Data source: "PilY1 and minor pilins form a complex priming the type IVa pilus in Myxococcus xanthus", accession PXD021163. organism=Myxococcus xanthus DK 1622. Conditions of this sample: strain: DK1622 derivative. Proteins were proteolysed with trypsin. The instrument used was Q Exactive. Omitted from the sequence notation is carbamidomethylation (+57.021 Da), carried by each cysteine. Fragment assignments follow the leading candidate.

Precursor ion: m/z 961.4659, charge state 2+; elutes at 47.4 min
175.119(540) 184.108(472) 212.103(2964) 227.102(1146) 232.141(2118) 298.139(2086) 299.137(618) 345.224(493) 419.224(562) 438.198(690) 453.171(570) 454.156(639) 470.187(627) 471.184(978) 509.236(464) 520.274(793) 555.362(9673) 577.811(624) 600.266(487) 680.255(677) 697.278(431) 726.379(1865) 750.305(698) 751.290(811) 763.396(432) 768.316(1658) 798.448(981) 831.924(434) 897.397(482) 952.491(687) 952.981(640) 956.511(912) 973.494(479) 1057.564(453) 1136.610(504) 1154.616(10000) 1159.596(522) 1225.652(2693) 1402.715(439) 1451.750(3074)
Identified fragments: {"y1": 175.12, "y2": 232.14, "y3": 345.22, "y5": 555.36, "y8": 798.45, "y10": 956.51, "y11": 1057.56, "y12": 1154.62, "y12++": 577.81, "y13": 1225.65, "y15": 1451.75, "y15++": 726.38, "y17++": 831.92, "b5": 471.18, "b7": 697.28, "b8": 768.32, "y12-H2O": 1136.61, "b5-H2O": 453.17, "b5-NH3": 454.16, "b7-NH3": 680.26, "b8-H2O": 750.31, "b8-NH3": 751.29, "int. PN-CO": 184.11, "int. PN": 212.10, "int. PE": 227.10, "int. PEA": 298.14, "int. SPN": 299.14, "int. PNPE": 438.20, "int. PNPEA": 509.24}
Peptide call: GDSPNPEAPTGTGADPLIGR, 99%
Calculated monoisotopic mass: 1920.9177 Da
Error: -0.3 ppm
Explained intensity: 89%
Bond coverage: 11 of 19
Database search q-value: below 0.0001
From protein: non-specific serine/threonine protein kinase (MXAN_2680, Q1D8X6)
Position in protein: 4-23
Protein's organism: Myxococcus xanthus
Precursor neutral mass: 1920.917 Da
Residues whose order the peaks leave open: G1-S3, P4-N5, P6-E7, G11-T12, G13-D15, P16-L17
Probable co-eluting peptide: RDLSSETLASVSGVTGNTK (2+), giving y4 419.22, y5 520.27, y8 763.40, b9 973.49, b11 1159.60, b14 1402.72